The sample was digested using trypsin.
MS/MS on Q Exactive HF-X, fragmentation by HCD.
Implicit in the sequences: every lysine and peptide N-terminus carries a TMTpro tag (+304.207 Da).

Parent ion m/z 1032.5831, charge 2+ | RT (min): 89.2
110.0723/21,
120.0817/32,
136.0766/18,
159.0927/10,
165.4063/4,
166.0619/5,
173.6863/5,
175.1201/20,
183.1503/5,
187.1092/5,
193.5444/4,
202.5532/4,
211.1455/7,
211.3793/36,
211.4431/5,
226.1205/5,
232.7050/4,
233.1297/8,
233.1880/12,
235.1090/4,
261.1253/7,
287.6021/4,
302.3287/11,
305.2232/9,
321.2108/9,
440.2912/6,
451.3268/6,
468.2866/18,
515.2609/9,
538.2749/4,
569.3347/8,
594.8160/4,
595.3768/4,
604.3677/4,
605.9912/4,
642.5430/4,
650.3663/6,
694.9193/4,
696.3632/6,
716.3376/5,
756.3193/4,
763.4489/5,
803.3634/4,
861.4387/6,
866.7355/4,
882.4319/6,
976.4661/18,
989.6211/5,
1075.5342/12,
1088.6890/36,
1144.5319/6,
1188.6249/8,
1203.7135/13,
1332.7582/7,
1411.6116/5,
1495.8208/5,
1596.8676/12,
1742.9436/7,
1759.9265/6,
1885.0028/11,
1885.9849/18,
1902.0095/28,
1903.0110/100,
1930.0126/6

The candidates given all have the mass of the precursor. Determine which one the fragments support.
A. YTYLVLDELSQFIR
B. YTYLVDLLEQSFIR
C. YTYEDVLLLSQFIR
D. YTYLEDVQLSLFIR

Option C, YTYEDVLLLSQFIR.

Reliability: 99%
Explained peaks: 120.0817 = imm(F), 136.0766 = imm(Y), 175.1201 = y1, 440.2912 = a1, 468.2866 = b1, 569.3347 = b2, 650.3663 = y5, 763.4489 = y6, 861.4387 = b4, 976.4661 = b5, 989.6211 = y8, 1075.5342 = b6, 1088.6890 = y9, 1188.6249 = b7, 1203.7135 = y10, 1332.7582 = y11, 1495.8208 = y12, 1596.8676 = y13, 1759.9265 = b12-NH3